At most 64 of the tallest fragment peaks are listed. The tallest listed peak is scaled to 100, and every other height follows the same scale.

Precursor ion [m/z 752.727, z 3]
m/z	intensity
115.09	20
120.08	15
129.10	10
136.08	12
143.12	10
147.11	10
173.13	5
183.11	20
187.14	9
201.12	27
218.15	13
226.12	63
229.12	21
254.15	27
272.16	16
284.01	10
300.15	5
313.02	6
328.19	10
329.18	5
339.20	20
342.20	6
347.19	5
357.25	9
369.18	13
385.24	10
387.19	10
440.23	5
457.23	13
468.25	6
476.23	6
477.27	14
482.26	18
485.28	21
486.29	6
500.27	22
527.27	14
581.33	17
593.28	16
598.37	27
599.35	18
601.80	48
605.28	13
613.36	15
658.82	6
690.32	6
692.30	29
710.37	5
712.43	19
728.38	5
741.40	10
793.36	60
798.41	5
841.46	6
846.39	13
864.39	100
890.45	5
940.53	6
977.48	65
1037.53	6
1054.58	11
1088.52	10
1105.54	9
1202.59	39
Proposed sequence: LSALDLVEVNPQLATSEEEAK
ID confidence: 99%
Molecular formula: C97H162N24O37; Cleavages seen: 19 of 20; Protein match: Arginase-2, mitochondrial (ARG2, P78540); Taxon: Homo sapiens
Interpreted peaks:
115.09	20	none
120.08	15	none
129.10	10	y1-H2O
136.08	12	none
143.12	10	none
147.11	10	y1
173.13	5	a2
183.11	20	b2-H2O
187.14	9	none
201.12	27	b2
218.15	13	y2
226.12	63	internal PQ
229.12	21	internal LD
254.15	27	b3-H2O
272.16	16	b3
284.01	10	none
300.15	5	internal ALD
313.02	6	none
328.19	10	internal DLV
329.18	5	y3-H2O
339.20	20	internal PQL
342.20	6	internal LDL
347.19	5	y3
357.25	9	a4
369.18	13	none
385.24	10	b4
387.19	10	internal SALD
440.23	5	none
457.23	13	internal DLVE
468.25	6	none
476.23	6	y4
477.27	14	none
482.26	18	b5-H2O
485.28	21	none
486.29	6	none
500.27	22	b5
527.27	14	none
581.33	17	none
593.28	16	y11-NH3²⁺
598.37	27	none
599.35	18	none
601.80	48	y11²⁺
605.28	13	y5
613.36	15	b6
658.82	6	y12²⁺
690.32	6	none
692.30	29	y6
710.37	5	none
712.43	19	b7
728.38	5	none
741.40	10	none
793.36	60	y7
798.41	5	none
841.46	6	b8
846.39	13	y8-H2O
864.39	100	y8
890.45	5	none
940.53	6	b9
977.48	65	y9
1037.53	6	none
1054.58	11	b10
1088.52	10	y10-NH3
1105.54	9	y10
1202.59	39	y11

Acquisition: Organism(s): Homo sapiens. The data were collected using HCD fragmentation.